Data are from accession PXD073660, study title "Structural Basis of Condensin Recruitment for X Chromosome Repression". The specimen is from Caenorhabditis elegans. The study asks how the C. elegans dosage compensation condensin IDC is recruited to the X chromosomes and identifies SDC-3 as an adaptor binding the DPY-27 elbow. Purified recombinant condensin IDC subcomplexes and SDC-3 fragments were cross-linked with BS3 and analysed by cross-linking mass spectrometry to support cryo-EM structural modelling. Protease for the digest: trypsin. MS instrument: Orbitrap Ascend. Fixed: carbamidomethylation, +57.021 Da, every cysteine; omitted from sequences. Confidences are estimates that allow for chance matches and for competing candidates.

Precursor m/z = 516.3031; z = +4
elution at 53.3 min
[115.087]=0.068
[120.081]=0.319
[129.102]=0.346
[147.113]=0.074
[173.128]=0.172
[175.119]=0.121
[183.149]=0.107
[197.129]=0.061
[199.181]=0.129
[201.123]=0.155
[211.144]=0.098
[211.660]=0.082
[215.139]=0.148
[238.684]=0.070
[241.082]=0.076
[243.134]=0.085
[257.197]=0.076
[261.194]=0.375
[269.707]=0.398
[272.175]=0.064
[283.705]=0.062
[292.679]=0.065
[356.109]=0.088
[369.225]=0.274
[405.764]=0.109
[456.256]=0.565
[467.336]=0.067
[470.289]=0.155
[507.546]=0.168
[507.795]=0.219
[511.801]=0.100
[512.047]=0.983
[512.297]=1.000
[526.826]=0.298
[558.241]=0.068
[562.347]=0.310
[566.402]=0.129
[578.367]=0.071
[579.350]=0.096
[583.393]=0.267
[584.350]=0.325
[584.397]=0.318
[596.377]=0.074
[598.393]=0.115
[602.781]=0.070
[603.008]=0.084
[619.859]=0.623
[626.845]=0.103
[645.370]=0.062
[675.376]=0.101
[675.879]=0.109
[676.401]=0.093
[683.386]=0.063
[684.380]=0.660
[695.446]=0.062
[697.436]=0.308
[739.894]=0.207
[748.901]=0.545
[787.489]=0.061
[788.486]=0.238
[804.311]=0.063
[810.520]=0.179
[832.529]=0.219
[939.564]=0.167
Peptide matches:
1. KKPLVEEDALEILKSPPR - 99%
Formula: C93H160N24O28 | Calculated monoisotopic mass: 2061.1834 Da | Error: -0.0 ppm | Cleavages seen: 16 of 17 | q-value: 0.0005 | Protein match: Condensin complex subunit capg-1 (capg-1, G5EFJ4) | Taxon: Caenorhabditis elegans | Residues the ladder does not order: P3-L4
Annotation:
[115.087]=0.068 ?
[120.081]=0.319 ?
[129.102]=0.346 b(2)²⁺
[147.113]=0.074 ?
[173.128]=0.172 ?
[175.119]=0.121 y(1)
[183.149]=0.107 int PL-CO
[197.129]=0.061 ?
[199.181]=0.129 ?
[201.123]=0.155 ?
[211.144]=0.098 int PL
[211.660]=0.082 ?
[215.139]=0.148 int LE-CO
[238.684]=0.070 ?
[241.082]=0.076 ?
[243.134]=0.085 int LE
[257.197]=0.076 b(2)
[261.194]=0.375 ?
[269.707]=0.398 ?
[272.175]=0.064 y(2)
[283.705]=0.062 b(5)²⁺
[292.679]=0.065 y(5)²⁺
[356.109]=0.088 ?
[369.225]=0.274 y(3)
[405.764]=0.109 y(7)²⁺
[456.256]=0.565 y(4)
[467.336]=0.067 b(4)
[470.289]=0.155 y(8)²⁺
[507.546]=0.168 ?
[507.795]=0.219 ?
[511.801]=0.100 prec-H2O⁴⁺
[512.047]=0.983 prec-NH3⁴⁺
[512.297]=1.000 prec-NH3⁴⁺ isotope
[526.826]=0.298 y(9)²⁺
[558.241]=0.068 ?
[562.347]=0.310 y(10)²⁺
[566.402]=0.129 b(5)
[578.367]=0.071 ?
[579.350]=0.096 ?
[583.393]=0.267 ?
[584.350]=0.325 y(5)
[584.397]=0.318 ?
[596.377]=0.074 ?
[598.393]=0.115 ?
[602.781]=0.070 ?
[603.008]=0.084 ?
[619.859]=0.623 y(11)²⁺
[626.845]=0.103 b(11)²⁺
[645.370]=0.062 y(17)³⁺
[675.376]=0.101 y(12)-H2O²⁺
[675.879]=0.109 y(12)-H2O²⁺ isotope
[676.401]=0.093 ?
[683.386]=0.063 b(12)²⁺
[684.380]=0.660 y(12)²⁺
[695.446]=0.062 b(6)
[697.436]=0.308 y(6)
[739.894]=0.207 y(13)-H2O²⁺
[748.901]=0.545 y(13)²⁺
[787.489]=0.061 ?
[788.486]=0.238 ?
[804.311]=0.063 ?
[810.520]=0.179 y(7)
[832.529]=0.219 ?
[939.564]=0.167 y(8)